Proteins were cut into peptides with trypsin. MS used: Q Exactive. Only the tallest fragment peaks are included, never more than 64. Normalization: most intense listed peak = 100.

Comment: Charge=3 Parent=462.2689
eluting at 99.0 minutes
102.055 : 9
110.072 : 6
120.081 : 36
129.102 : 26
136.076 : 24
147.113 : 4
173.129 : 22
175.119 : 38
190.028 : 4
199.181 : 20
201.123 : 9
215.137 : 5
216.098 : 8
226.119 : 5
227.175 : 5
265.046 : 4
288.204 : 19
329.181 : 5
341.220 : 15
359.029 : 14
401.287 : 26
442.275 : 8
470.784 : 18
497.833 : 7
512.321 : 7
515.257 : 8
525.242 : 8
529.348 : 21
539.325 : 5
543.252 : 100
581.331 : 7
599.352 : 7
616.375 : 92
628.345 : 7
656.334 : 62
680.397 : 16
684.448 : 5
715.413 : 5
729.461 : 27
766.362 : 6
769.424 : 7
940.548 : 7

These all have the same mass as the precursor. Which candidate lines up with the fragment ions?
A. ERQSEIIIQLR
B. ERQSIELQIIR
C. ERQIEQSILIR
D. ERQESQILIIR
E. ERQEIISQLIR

(E)

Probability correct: 99%
Explained peaks: b4 at 543.252 | y5 at 616.375 | b5 at 656.334 | y1 at 175.119 | y6 at 729.461 | y3 at 401.287 | int IS-CO at 173.129 | y4 at 529.348 | int II-CO at 199.181 | y2 at 288.204 | int IS at 201.123 | a1 at 102.055 | int SQ at 216.098 | a4 at 515.257 | b4-H2O at 525.242 | y4-NH3 at 512.321 | a5 at 628.345 | y5-NH3 at 599.352 | b6 at 769.424 | int II at 227.175 | int ISQ at 329.181